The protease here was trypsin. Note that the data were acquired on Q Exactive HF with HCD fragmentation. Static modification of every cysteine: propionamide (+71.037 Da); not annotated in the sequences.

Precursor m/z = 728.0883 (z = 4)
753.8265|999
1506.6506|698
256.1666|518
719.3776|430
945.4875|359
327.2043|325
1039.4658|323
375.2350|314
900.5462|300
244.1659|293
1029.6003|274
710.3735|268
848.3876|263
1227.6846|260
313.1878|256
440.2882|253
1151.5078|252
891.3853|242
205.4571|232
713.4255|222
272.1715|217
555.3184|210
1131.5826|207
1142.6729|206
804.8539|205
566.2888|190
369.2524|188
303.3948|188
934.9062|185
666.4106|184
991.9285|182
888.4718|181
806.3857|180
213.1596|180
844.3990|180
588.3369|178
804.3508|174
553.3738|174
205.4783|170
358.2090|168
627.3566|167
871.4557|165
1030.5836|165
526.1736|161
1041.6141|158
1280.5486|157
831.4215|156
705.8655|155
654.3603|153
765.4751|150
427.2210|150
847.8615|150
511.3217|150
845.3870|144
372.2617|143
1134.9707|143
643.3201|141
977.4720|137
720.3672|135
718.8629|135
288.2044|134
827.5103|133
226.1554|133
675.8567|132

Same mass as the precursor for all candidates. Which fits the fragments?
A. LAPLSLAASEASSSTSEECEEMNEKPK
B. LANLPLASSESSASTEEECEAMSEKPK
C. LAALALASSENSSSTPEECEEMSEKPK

The peptide is LAALALASSENSSSTPEECEEMSEKPK (C). Ion types: b and y; matched: 3 for A, 4 for B and 18 for C.

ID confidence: 99%
Peaks accounted for: 753.8265: y12^2+ | 1506.6506: y12 | 256.1666: b3 | 719.3776: y6 | 327.2043: int AALA | 244.1659: y2 | 440.2882: b5 | 1151.5078: y9 | 891.3853: y15^2+ | 804.8539: y13^2+ isotope | 369.2524: b4 | 934.9062: y16^2+ | 991.9285: y17^2+ | 588.3369: y5 | 804.3508: y13^2+ | 553.3738: b6 | 1280.5486: y10 | 847.8615: y14^2+ | 372.2617: y3 | 1134.9707: y20-NH3^2+ | 977.4720: y8 | 226.1554: y2-H2O